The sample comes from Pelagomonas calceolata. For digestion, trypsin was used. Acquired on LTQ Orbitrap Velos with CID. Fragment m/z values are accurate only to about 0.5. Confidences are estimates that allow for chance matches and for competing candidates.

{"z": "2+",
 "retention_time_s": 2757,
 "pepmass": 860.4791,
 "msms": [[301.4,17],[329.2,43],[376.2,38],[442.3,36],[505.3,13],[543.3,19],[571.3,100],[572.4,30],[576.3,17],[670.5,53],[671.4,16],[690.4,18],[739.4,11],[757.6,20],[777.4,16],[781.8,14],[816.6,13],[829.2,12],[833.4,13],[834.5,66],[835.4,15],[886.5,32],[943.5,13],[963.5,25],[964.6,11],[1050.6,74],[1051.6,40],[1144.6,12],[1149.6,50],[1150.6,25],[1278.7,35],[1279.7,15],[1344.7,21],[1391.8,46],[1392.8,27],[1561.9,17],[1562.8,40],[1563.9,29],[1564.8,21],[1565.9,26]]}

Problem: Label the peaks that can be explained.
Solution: [(301.4, "a(1)"), (329.2, "b(1)"), (376.2, "y(1)"), (442.3, "b(2)"), (505.3, "y(2)"), (543.3, "a(3)"), (571.3, "b(3)"), (572.4, "b(3) isotope"), (576.3, "y(3)"), (670.5, "b(4)"), (671.4, "b(4) isotope"), (690.4, "y(4)"), (739.4, "b(5)-H2O"), (757.6, "b(5)"), (777.4, "y(5)"), (834.5, "y(6)"), (835.4, "y(6) isotope"), (886.5, "b(6)"), (943.5, "b(7)"), (963.5, "y(7)"), (964.6, "y(7) isotope"), (1050.6, "y(8)"), (1051.6, "y(8) isotope"), (1144.6, "b(9)"), (1149.6, "y(9)"), (1150.6, "y(9) isotope"), (1278.7, "y(10)"), (1279.7, "y(10) isotope"), (1344.7, "b(11)"), (1391.8, "y(11)"), (1392.8, "y(11) isotope")]

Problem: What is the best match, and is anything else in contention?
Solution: (tmt)-VIEVSEGSNAEK(tmt)
Confidence: very high

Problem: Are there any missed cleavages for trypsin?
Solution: No missed sites.